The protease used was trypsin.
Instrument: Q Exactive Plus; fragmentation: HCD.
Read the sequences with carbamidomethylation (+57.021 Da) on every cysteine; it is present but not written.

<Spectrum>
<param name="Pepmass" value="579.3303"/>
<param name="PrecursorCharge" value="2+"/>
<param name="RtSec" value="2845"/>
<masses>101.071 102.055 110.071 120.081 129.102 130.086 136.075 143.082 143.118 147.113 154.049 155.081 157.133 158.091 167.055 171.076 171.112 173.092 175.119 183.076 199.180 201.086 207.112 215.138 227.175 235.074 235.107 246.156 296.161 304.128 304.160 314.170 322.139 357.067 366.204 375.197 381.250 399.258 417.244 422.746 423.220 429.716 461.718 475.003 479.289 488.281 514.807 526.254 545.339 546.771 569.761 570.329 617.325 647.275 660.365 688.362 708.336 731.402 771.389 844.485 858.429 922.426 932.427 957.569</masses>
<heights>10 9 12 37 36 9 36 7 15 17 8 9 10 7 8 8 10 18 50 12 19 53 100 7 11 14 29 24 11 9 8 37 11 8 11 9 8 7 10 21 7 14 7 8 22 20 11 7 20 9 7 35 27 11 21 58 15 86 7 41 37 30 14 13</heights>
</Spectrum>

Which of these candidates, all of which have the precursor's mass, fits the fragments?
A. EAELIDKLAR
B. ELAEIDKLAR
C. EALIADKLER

EALIADKLER, listed as C.

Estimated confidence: 99%
Explained peaks:
102.055  a1
158.091  y1-NH3
173.092  a2
175.119  y1
183.076  b2-H2O
201.086  b2
296.161  b3-H2O
304.160  y2
314.170  b3
366.204  y6++
417.244  y3
422.746  y7++
479.289  y8++
514.807  y9++
545.339  y4
660.365  y5
731.402  y6
844.485  y7
957.569  y8
Probable co-eluting peptide: SFSM[Oxidation]AELEAR, charge 2, m/z 578.77; its peaks: b2 235.107, y2 246.156, b3 322.139, y3 375.197, y4 488.281, y5 617.325, y6 688.362, y8 922.426